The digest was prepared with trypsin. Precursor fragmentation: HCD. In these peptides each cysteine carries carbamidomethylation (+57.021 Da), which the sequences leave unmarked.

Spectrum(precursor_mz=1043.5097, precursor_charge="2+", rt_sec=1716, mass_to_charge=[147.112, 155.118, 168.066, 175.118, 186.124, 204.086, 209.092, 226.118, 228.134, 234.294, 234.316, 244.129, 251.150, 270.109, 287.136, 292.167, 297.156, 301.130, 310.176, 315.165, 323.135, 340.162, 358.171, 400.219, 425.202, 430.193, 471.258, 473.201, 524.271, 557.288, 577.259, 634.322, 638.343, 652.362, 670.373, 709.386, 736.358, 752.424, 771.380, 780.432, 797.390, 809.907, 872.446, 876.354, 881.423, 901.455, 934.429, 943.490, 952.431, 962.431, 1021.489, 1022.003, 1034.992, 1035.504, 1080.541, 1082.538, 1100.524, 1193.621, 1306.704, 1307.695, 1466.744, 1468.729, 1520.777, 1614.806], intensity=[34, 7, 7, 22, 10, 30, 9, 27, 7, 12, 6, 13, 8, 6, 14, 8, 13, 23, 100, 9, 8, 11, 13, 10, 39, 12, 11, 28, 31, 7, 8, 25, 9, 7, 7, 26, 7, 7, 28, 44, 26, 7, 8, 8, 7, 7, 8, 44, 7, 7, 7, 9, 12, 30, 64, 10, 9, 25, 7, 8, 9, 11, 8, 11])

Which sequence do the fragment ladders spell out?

For precursor m/z 1043.5097 and charge 2+: neutral mass 2085.005 Da.

y-ion series, C-terminus onward, starting at 19.018 (water plus a proton):
y1 147.112: +128.094 = K
y2 310.176: +163.064 = Y
y3 425.202: +115.026 = D
y4 524.271: +99.069 = V
y5 652.362: +128.091 = K
y6 709.386: +57.024 = G
y7 780.432: +71.046 = A
y8 943.490: +163.058 = Y
y9 1080.541: +137.051 = H
y10 1193.621: +113.080 = L/I
y11 1306.704: +113.083 = L/I
y12 1466.744: +160.040 = C(+57.02)
From the final y ion to the whole peptide (MH+): 619.27 = a stretch of undetermined residues

b ladder, starting at 1.007 for a proton, read from the N-terminus:
b ion 287.136: +286.129 = a stretch of undetermined residues
b ion 358.171: +71.035 = A
b ion 473.201: +115.030 = D

From b 473.201, y 1466.744 and the neutral mass: 147.07 = F

So far the sequence reads {286.129}ADFCLLHYAGKVDYK, with masses in place of the unread parts. Mass does not tell L from I, so L stands for either.

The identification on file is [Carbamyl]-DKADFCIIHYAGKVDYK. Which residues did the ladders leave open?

The gap of 286.129 is [Carbamyl]-DK, calculated 286.128.
Its calculated mass is 2084.999 Da, and the precursor gives 2085.005.

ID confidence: 98%
Peak labels:
147.112 → y1
310.176 → y2
425.202 → y3
524.271 → y4
652.362 → y5
709.386 → y6
780.432 → y7
943.490 → y8
1080.541 → y9
1193.621 → y10
1306.704 → y11
1466.744 → y12
287.136 → b2
358.171 → b3
473.201 → b4
292.167 → y2-H2O
270.109 → b2-NH3
340.162 → b3-H2O
876.354 → b7-NH3
1034.992 → p-NH3²⁺
186.124 → int(GK)
251.150 → int(IH)
301.130 → int(HY)
315.165 → int(KAD)
400.219 → int(GKVD)